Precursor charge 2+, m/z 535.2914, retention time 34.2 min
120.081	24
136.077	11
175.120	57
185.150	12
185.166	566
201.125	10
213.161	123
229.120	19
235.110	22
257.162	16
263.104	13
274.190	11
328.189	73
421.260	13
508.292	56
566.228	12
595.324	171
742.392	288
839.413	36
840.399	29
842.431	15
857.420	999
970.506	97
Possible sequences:
1) VIDFSSFVR	almost certain, 99%
Mods: none
Elemental formula: C50H76N12O14
Mass error: +7.3 ppm
Protein match: (Fe-S)-binding protein (C3Y92_09480, A0A4P6HN49)
Observed mass: 1068.568 Da
Order not fixed by the main ion series: none
Peak annotations:
120.081	24 = imm F
136.077	11 = unknown
175.120	57 = y1
185.150	12 = unknown
185.166	566 = a2
201.125	10 = int ID-28
213.161	123 = b2
229.120	19 = int ID
235.110	22 = int FS
257.162	16 = y2-17
263.104	13 = int DF
274.190	11 = y2
328.189	73 = b3
421.260	13 = y3
508.292	56 = y4
566.228	12 = unknown
595.324	171 = y5
742.392	288 = y6
839.413	36 = y7-18
840.399	29 = y7-17
842.431	15 = unknown
857.420	999 = y7
970.506	97 = y8

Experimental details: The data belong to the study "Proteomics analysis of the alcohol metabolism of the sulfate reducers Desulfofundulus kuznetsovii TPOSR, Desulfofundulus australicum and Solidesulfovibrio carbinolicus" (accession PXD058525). Sample conditions: material: cells; genotype: wild type; treatment: electron donor: ethanol; dose: 20 mM; medium: sulfate basal medium with cobalt and vitamin B12; time: mid-exponential phase. The proteins underwent trypsin digestion. Instrument: Orbitrap Exploris 480; fragmentation: HCD.